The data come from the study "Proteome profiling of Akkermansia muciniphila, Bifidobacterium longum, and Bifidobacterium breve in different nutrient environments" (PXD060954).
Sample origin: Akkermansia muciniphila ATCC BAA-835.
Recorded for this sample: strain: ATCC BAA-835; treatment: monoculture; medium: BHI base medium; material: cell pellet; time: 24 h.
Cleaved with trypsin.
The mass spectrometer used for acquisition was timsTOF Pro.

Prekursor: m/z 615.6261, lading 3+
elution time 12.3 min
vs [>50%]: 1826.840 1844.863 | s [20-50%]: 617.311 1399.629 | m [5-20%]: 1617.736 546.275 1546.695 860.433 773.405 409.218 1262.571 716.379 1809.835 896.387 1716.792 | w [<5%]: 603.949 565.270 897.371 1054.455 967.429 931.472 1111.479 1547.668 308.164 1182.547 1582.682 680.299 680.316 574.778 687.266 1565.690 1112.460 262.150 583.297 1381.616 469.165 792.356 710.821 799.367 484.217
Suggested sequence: QVAFHDTDASGVAHFSR, probability 0.99
Mods: none | Calculated mass: 1843.8602 Da | Precursor error: -2.0 ppm | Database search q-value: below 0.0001 | Species: Akkermansia muciniphila | Measured neutral mass: 1843.856 Da | Order not shown by the fragments: D6-T7, S16-R17
Marked peaks: y2 262.150 | y3 409.218 | internal-HDTD 469.165 | b9-H2O++ 484.217 | y4 546.275 | y11-H2O++ 565.270 | b5 583.297 | y5 617.311 | b6-H2O 680.316 | y6 716.379 | y7 773.405 | b15++ 792.356 | b7 799.367 | y8 860.433 | b8-H2O 896.387 | b8-NH3 897.371 | y9 931.472 | b9-H2O 967.429 | b10-H2O 1054.455 | b11-H2O 1111.479 | b11-NH3 1112.460 | y12 1262.571 | y13-H2O 1381.616 | y13 1399.629 | y14 1546.695 | b15-H2O 1565.690 | y15 1617.736 | y16 1716.792 | precursor 1844.863